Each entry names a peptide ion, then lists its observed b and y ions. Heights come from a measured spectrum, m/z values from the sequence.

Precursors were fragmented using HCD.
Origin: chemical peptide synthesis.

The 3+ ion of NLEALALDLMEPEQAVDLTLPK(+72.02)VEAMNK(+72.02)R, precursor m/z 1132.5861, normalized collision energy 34
1216.635 <999> (y9)
175.119 <260> (y1)
820.398 <229> (y6)
228.134 <179> (b2)
1430.767 <159> (y11)
919.467 <152> (y7)
428.214 <149> (b4)
357.177 <129> (b3)
691.356 <125> (y5)
1329.719 <111> (y10)
541.298 <110> (b5)
608.821 <106> (y9++)
612.335 <99> (b6)
1658.878 <81> (y13)

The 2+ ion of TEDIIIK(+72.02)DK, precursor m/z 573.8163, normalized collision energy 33
916.535 <999> (y7)
346.124 <955> (b3)
462.256 <858> (y3)
688.424 <813> (y5)
575.340 <810> (y4)
231.098 <638> (b2)
801.508 <302> (y6)
262.140 <217> (y2)
459.209 <168> (b4)
1045.578 <88> (y8)
147.113 <73> (y1)
443.250 <29> (b7++)
572.293 <29> (b5)
1000.520 <10> (b8)
344.716 <9> (y5++)

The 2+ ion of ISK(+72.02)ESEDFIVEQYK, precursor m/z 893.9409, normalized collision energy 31
147.113 <999> (y1)
1257.600 <792> (y10)
666.346 <735> (y5)
438.235 <479> (y3)
567.277 <458> (y4)
779.430 <350> (y6)
401.239 <342> (b3)
310.176 <318> (y2)
1041.525 <253> (y8)
1170.568 <208> (y9)
1386.642 <200> (y11)
926.498 <161> (y7)
530.282 <135> (b4)
201.123 <106> (b2)
746.357 <102> (b6)
1008.452 <71> (b8)
793.883 <42> (y12++)
1673.791 <28> (y13)
1220.604 <17> (b10)
1349.647 <13> (b11)
1121.536 <7> (b9)

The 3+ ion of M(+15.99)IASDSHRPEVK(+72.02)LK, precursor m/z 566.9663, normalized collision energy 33
719.886 <999> (y12++)
684.367 <374> (y11++)
583.338 <270> (y9++)
147.113 <150> (y1)
776.428 <134> (y13++)
260.197 <123> (y2)
261.127 <116> (b2)
785.477 <93> (y6)
332.164 <89> (b3)
640.852 <83> (y10++)
460.313 <72> (y3)
559.381 <48> (y4)
539.822 <44> (y8++)
941.578 <22> (y7)
471.293 <16> (y7++)
419.196 <14> (b4)
393.242 <10> (y6++)
1078.637 <10> (y8)
620.293 <5> (b11++)
1165.669 <5> (y9)
1280.696 <5> (y10)
1367.728 <5> (y11)

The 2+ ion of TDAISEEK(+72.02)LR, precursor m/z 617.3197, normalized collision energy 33
833.436 <999> (y6)
288.119 <471> (b3)
217.082 <438> (b2)
946.520 <218> (y7)
1017.557 <181> (y8)
746.404 <141> (y5)
175.119 <68> (y1)
488.319 <53> (y3)
288.203 <43> (y2)
1132.584 <31> (y9)
401.203 <18> (b4)
488.235 <7> (b5)
746.320 <7> (b7)
417.222 <7> (y6++)
617.278 <6> (b6)
946.436 <4> (b8)
509.282 <3> (y8++)

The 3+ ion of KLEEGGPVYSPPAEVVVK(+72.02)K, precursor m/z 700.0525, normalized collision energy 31
519.813 <999> (y9++)
941.567 <446> (y8)
810.436 <291> (b8)
1038.619 <236> (y9)
614.314 <178> (b6)
147.113 <166> (y1)
1060.531 <150> (b10)
973.499 <144> (b9)
471.287 <132> (y8++)
356.187 <120> (b7++)
347.229 <94> (y2)
446.297 <94> (y3)
500.271 <94> (b4)
371.229 <81> (b3)
644.434 <65> (y5)
844.514 <52> (y7)
563.329 <52> (y10++)
1125.651 <52> (y10)
545.366 <49> (y4)
579.295 <40> (b11++)
487.253 <35> (b9++)
742.922 <22> (y13++)
405.721 <21> (b8++)
773.477 <16> (y6)
663.340 <14> (b13++)
242.186 <11> (b2)
976.522 <10> (b18++)
985.528 <10> (y18++)
864.464 <9> (y16++)
530.769 <7> (b10++)
627.822 <5> (b12++)
387.242 <4> (y6++)

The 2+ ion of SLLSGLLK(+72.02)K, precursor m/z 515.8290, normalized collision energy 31
201.123 <999> (b2)
717.451 <604> (y6)
830.535 <530> (y7)
630.419 <233> (y5)
347.229 <188> (y2)
314.207 <166> (b3)
147.113 <94> (y1)
460.313 <89> (y3)
571.345 <79> (b6)
573.397 <43> (y4)
415.771 <37> (y7++)
401.239 <34> (b4)
684.429 <29> (b7)
458.261 <23> (b5)
359.229 <5> (y6++)

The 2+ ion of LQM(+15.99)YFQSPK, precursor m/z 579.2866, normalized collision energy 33
769.388 <999> (y6)
916.423 <991> (y7)
242.150 <899> (b2)
244.166 <863> (y2)
331.198 <724> (y3)
147.113 <670> (y1)
606.325 <484> (y5)
459.256 <358> (y4)
1044.482 <191> (y8)
389.185 <129> (b3)
522.745 <106> (y8++)

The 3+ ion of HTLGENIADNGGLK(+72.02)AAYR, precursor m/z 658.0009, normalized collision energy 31
175.119 <999> (y1)
652.305 <793> (b6)
480.257 <770> (y4)
680.373 <503> (y5)
409.219 <432> (y3)
765.389 <428> (b7)
850.478 <276> (y7)
907.500 <203> (y8)
1021.543 <197> (y9)
338.182 <183> (y2)
239.114 <158> (b2)
538.262 <152> (b5)
1136.569 <143> (y10)
1292.623 <110> (b13)
340.690 <81> (y5++)
951.453 <78> (b9)
326.656 <65> (b6++)
1179.539 <64> (b12)
899.442 <56> (b17++)
1122.517 <50> (b11)
1207.607 <48> (y11)
590.273 <47> (b12++)
561.762 <38> (b11++)
1065.496 <37> (b10)
425.743 <11> (y7++)
793.457 <10> (y6)
476.230 <9> (b9++)
660.849 <9> (y12++)

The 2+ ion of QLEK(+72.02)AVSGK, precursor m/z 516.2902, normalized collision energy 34
291.166 <999> (y3)
461.272 <561> (y5)
790.430 <488> (y7)
204.134 <355> (y2)
661.388 <330> (y6)
390.235 <323> (y4)
147.113 <284> (y1)
903.515 <101> (y8)
371.193 <99> (b3)
242.150 <96> (b2)
331.198 <35> (y6++)
885.468 <31> (b8)
395.719 <27> (y7++)
452.261 <25> (y8++)

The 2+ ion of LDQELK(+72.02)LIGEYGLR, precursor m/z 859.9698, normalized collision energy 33
694.352 <999> (y6)
920.520 <978> (y8)
1120.636 <859> (y9)
807.436 <732> (y7)
1233.720 <480> (y10)
508.288 <280> (y4)
486.219 <255> (b4)
1362.763 <248> (y11)
357.177 <175> (b3)
175.119 <144> (y1)
799.420 <126> (b6)
229.118 <125> (b2)
599.304 <97> (b5)
345.224 <97> (y3)
637.330 <92> (y5)
912.504 <44> (b7)
1490.821 <31> (y12)
288.203 <28> (y2)
1605.848 <15> (y13)